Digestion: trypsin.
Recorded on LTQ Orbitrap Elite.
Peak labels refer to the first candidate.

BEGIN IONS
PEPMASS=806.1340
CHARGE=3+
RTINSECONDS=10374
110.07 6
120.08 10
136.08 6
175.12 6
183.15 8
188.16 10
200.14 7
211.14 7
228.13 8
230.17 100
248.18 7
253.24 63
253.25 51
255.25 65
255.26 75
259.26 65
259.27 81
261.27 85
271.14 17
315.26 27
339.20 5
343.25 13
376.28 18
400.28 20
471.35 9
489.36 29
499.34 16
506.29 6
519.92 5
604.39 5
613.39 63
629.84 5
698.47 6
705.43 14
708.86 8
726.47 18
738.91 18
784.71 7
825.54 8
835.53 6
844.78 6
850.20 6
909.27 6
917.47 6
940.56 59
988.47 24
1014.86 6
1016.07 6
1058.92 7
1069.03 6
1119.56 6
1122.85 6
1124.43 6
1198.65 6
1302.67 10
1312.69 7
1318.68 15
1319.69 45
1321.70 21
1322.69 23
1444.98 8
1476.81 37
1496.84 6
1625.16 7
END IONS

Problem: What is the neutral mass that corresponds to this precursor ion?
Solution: 2415.380 Da, found by subtracting 1.00728 from the m/z and multiplying the difference by 3.

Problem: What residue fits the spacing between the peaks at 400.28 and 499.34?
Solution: Spacing 99.06 -> valine (V), residue mass 99.07.

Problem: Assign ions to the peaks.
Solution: 230.17 = tag ion | 613.39 = b4+ | 940.56 = b7+ | 1476.81 = y10+ | 489.36 = y2+ | 315.26 = a1+ | 400.28 = b2+ | 376.28 = y1+ | 726.47 = b5+ | 738.91 = y10++ | 271.14 = internal-GVN | 499.34 = b3+ | 705.43 = y4+ | 343.25 = b1+ | 120.08 = immonium F | 471.35 = a3+ | 825.54 = b6+ | 698.47 = a5+ | 604.39 = y3+

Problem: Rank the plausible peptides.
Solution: [+229.1629]-LGVNIVDPLEEFRTDIK[+229.1629], probability 99%

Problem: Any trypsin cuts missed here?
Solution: After R13; 1 in total.

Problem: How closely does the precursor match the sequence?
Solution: Theory gives m/z 806.1332; the error is then +0.9 ppm.

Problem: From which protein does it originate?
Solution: Large subunit ribosomal protein L37 (MGAL_10B032415, A0A8B6EMQ0), residues 42 to 58.